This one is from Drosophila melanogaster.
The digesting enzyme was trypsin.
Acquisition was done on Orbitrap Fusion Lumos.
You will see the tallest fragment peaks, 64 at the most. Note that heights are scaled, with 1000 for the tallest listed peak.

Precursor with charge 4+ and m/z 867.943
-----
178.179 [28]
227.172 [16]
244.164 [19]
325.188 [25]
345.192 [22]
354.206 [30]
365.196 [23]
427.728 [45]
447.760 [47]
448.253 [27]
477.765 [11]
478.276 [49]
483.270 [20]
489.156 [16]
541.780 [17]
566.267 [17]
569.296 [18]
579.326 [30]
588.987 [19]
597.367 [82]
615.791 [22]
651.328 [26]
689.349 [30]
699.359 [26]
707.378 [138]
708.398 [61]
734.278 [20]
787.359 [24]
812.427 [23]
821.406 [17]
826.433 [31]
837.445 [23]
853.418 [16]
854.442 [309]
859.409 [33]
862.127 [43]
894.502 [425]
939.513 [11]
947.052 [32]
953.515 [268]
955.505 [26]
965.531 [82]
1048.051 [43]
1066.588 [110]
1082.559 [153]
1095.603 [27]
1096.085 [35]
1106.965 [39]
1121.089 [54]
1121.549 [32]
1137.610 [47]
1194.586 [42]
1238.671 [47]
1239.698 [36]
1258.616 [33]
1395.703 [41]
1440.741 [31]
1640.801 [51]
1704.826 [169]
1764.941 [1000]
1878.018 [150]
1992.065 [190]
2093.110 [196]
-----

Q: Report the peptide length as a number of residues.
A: The peptide has 32 residues.

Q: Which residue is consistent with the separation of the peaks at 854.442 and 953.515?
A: Between the peaks lies a gap of 99.073, matching valine (V), for which the residue mass is 99.068.

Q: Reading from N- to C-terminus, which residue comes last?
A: Lysine (K)

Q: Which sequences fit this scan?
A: HAGVLTQFVEM(ox)M(ox)TNLPLNTTTATAPAEPQKPK
How sure: almost certain

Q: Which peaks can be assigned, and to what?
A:
* 244.164 = y2
* 325.188 = internal NLP
* 345.192 = b7-H2O²⁺
* 365.196 = b4
* 427.728 = b8²⁺
* 447.760 = y8²⁺
* 478.276 = b5
* 483.270 = y9²⁺
* 541.780 = b10²⁺
* 579.326 = b6
* 588.987 = y17³⁺
* 597.367 = y5
* 707.378 = b7
* 708.398 = y6-H2O
* 787.359 = b14-H2O²⁺
* 854.442 = b8
* 894.502 = y8
* 939.513 = y18²⁺
* 953.515 = b9
* 965.531 = y9
* 1066.588 = y10
* 1082.559 = b10
* 1137.610 = y11
* 1238.671 = y12
* 1258.616 = y23²⁺
* 1440.741 = y14
* 1640.801 = b15-CH4SO
* 1704.826 = b15
* 1764.941 = y17
* 1878.018 = y18
* 1992.065 = y19
* 2093.110 = y20

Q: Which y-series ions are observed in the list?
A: y2, y5, y8, y9, y10, y11, y12, y14, y17, y18, y19, y20 and y23.

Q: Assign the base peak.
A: The ion y17 accounts for m/z 1764.941: the last 17 residues (PLNTTTATAPAEPQKPK), charge 1+.